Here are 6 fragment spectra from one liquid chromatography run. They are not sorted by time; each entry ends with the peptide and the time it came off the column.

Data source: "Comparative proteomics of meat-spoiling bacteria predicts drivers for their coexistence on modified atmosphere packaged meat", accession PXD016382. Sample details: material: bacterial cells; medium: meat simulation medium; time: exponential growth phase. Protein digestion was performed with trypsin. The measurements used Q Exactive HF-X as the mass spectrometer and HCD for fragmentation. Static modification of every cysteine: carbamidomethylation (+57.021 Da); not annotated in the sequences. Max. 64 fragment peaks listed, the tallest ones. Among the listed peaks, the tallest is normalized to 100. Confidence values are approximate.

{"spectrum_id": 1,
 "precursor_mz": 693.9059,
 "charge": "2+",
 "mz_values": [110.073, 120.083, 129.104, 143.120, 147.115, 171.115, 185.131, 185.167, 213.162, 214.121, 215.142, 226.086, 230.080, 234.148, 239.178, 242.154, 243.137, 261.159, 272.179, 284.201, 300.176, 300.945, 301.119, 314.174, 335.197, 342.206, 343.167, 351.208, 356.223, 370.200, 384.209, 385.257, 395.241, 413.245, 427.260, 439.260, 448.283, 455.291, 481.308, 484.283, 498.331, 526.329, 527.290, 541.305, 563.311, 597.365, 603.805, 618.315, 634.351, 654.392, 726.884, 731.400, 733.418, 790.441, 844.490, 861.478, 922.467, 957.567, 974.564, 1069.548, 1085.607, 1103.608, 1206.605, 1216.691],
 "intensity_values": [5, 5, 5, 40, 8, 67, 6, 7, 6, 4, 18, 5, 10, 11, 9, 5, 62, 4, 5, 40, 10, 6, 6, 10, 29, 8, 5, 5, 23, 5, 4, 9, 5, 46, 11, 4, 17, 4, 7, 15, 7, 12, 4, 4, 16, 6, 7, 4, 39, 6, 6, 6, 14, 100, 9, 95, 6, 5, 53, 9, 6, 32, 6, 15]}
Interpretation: AVLELAGVADITSK (99%)
Annotated peaks: y1-H2O at 129.104, a2 at 143.120, y1 at 147.115, b2 at 171.115, int. LA at 185.131, int. VL-CO at 185.167, int. VL at 213.162, int. IT at 215.142, y2 at 234.148, int. LAG at 242.154, int. LE at 243.137, b3 at 284.201, int. ELA at 314.174, y3 at 335.197, int. VLE at 342.206, int. GVAD at 343.167, int. LEL at 356.223, b4 at 413.245, int. LELA at 427.260, y4 at 448.283, int. VLEL at 455.291, a5 at 498.331, b5 at 526.329, y5 at 563.311, b6 at 597.365, y6 at 634.351, b7 at 654.392, y7 at 733.418, y8 at 790.441, y9 at 861.478, y10 at 974.564, y11-H2O at 1085.607, y11 at 1103.608, y12 at 1216.691
Probable co-eluting peptide: ENGDDVFVHFSAIQGDGFK (3+, m/z 694.67): b3 at 301.119, y3 at 351.208, y10 at 1069.548, y11 at 1206.605
RT: 55.1 min

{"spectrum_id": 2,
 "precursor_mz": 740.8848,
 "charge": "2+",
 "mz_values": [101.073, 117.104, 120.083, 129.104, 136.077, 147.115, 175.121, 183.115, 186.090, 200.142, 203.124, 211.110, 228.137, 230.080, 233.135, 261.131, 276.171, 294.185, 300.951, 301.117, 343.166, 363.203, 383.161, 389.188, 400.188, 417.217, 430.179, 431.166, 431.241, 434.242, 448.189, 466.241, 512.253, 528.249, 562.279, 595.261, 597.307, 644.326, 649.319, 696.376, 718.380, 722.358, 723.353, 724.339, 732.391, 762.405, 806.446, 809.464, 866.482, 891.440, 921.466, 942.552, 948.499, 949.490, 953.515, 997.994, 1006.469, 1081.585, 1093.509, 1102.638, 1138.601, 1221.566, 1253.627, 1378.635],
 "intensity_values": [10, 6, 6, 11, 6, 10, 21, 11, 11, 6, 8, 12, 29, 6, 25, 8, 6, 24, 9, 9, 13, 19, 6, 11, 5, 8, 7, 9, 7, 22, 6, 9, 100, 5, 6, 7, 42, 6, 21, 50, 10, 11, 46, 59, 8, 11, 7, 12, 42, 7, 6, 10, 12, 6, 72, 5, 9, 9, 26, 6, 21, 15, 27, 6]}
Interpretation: LNDGQSGIVYASTR (99%)
Annotated peaks: Q immonium at 101.073, Y immonium at 136.077, y1 at 175.121, int. GQ at 186.090, a2 at 200.142, b2-NH3 at 211.110, b2 at 228.137, int. ND at 230.080, y2 at 276.171, int. DGQ at 301.117, b3 at 343.166, y3 at 363.203, b4-NH3 at 383.161, b4 at 400.188, y4-NH3 at 417.217, y4 at 434.242, b5 at 528.249, y5 at 597.307, y6 at 696.376, y7 at 809.464, y8 at 866.482, y9 at 953.515, y10 at 1081.585, y11 at 1138.601, y12 at 1253.627
RT: 37.6 min

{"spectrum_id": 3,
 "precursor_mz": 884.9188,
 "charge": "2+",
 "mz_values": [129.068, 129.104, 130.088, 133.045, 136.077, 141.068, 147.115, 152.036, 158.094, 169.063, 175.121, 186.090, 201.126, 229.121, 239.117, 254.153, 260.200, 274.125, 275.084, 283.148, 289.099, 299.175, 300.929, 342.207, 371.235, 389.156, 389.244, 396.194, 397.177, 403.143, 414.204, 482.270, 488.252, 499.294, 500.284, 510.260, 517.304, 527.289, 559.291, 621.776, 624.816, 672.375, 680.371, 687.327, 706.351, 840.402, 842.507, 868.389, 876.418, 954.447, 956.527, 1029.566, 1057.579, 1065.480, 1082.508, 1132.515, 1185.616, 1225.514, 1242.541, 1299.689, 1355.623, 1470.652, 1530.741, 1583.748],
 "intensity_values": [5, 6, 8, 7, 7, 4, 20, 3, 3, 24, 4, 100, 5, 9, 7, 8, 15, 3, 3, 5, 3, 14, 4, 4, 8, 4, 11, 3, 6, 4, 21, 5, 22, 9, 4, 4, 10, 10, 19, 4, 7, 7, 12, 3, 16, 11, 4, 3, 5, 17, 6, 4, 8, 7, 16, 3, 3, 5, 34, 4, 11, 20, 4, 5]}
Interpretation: GQIDLCQNCYQELK (99%)
Annotated peaks: y1-H2O at 129.104, y1-NH3 at 130.088, C(cam) immonium at 133.045, Y immonium at 136.077, y1 at 147.115, a2 at 158.094, b2-NH3 at 169.063, b2 at 186.090, int. ID-CO at 201.126, int. ID at 229.121, y2 at 260.200, int. LC at 274.125, int. NC at 275.084, int. CQ at 289.099, b3 at 299.175, int. IDL at 342.207, y3-H2O at 371.235, int. DLC at 389.156, y3 at 389.244, b4-H2O at 396.194, b4-NH3 at 397.177, int. CQN at 403.143, b4 at 414.204, y4-H2O at 499.294, b5-NH3 at 510.260, y4 at 517.304, b5 at 527.289, y9^2 at 621.776, y5 at 680.371, b6 at 687.327, y6 at 840.402, y7 at 954.447, y8-NH3 at 1065.480, y8 at 1082.508, y9-NH3 at 1225.514, y9 at 1242.541, y10 at 1355.623, y11 at 1470.652, y12 at 1583.748
RT: 43.5 min

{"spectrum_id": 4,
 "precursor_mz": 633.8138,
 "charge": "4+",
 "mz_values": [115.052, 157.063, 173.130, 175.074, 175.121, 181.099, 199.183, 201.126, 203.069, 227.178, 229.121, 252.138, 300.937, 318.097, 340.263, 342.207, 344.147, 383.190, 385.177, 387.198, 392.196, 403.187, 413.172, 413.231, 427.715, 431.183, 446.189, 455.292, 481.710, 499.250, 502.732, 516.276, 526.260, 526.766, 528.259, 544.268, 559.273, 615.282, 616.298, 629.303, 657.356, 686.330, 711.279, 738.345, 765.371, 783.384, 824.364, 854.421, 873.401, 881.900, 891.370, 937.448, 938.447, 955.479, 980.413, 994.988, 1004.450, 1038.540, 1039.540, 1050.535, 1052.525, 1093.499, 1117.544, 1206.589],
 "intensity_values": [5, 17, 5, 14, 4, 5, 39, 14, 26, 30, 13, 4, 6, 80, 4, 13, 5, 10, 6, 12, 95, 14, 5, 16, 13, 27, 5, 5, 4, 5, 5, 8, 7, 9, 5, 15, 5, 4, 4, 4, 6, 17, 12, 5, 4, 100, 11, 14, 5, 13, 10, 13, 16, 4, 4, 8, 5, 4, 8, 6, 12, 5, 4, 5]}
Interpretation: SDDLLLITADHGNDPTAPGTDHTR (99%)
Annotated peaks: a2 at 175.074, y1 at 175.121, int. LL-CO at 199.183, int. DL-CO at 201.126, b2 at 203.069, int. LL at 227.178, int. DL at 229.121, b3 at 318.097, int. LLL at 340.263, int. DLL at 342.207, int. DDL at 344.147, y7-H2O^2 at 383.190, int. DPTA at 385.177, y7^2 at 392.196, a4 at 403.187, b4-H2O at 413.172, y3 at 413.231, y8^2 at 427.715, b4 at 431.183, int. DLLL at 455.292, a5 at 516.276, b5-H2O at 526.260, y10^2 at 526.766, y4 at 528.259, b5 at 544.268, y5 at 629.303, b6 at 657.356, y6 at 686.330, y14^2 at 738.345, y7-H2O at 765.371, y7 at 783.384, y8 at 854.421, y17^2 at 881.900, y18^2 at 938.447, y9 at 955.479, y19^2 at 994.988, b10-H2O at 1039.540, y10 at 1052.525
RT: 45.6 min

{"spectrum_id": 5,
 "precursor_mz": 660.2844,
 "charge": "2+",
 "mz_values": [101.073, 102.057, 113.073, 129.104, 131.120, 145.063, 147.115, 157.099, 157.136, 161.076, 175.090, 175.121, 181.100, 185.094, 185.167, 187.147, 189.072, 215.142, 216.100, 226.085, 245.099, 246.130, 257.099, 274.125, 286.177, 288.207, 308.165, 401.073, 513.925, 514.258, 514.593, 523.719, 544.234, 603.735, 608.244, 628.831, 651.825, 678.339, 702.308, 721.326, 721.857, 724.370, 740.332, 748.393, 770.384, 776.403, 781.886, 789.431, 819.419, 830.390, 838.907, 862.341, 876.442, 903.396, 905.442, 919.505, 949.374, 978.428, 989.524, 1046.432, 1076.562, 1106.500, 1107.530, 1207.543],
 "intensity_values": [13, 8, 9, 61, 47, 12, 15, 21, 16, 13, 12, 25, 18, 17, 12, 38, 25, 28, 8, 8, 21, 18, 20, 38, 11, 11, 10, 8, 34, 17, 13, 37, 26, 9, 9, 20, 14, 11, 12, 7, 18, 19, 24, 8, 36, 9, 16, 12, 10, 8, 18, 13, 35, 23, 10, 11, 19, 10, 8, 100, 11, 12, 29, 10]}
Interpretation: ICPSCGYCFR (90%)
Annotated peaks: y1 at 175.121, a2 at 246.130, b2 at 274.125, y8^2 at 523.719, y9^2 at 603.735, y5 at 702.308, y6 at 862.341, y7 at 949.374, y8 at 1046.432
Probable co-eluting peptide: M[Oxidation]PSIGTAEELEK (2+, m/z 660.83): y1 at 147.115, b2 at 245.099, y7 at 819.419, y8 at 876.442, y9 at 989.524, y10 at 1076.562
RT: 39.1 min

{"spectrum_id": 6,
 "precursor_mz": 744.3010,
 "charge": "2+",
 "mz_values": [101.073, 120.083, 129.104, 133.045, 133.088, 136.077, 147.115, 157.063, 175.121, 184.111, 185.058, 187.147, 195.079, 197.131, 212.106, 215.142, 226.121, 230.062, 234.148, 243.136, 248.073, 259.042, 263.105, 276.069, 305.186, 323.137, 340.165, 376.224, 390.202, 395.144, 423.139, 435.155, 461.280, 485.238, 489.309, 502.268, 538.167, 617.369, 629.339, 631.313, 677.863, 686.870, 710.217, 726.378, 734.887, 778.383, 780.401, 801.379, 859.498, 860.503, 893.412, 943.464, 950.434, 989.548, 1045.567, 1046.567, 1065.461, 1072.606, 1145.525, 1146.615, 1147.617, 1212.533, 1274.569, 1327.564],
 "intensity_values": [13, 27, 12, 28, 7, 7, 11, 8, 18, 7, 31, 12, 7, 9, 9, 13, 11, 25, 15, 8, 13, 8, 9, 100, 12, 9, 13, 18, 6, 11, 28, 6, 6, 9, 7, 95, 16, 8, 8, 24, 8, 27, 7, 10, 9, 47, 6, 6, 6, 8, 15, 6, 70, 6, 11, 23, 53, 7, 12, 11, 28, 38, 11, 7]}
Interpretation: CDFDGDFEPTER (99%)
Annotated peaks: F immonium at 120.083, a1 at 133.045, y1 at 175.121, a2 at 248.073, int. DF at 263.105, b2 at 276.069, a3 at 395.144, b3 at 423.139, int. DFDG at 435.155, y4-NH3 at 485.238, y4 at 502.268, b4 at 538.167, y5 at 631.313, b6 at 710.217, y6 at 778.383, y7 at 893.412, y8 at 950.434, y9 at 1065.461, y10 at 1212.533, y11 at 1327.564
RT: 42.6 min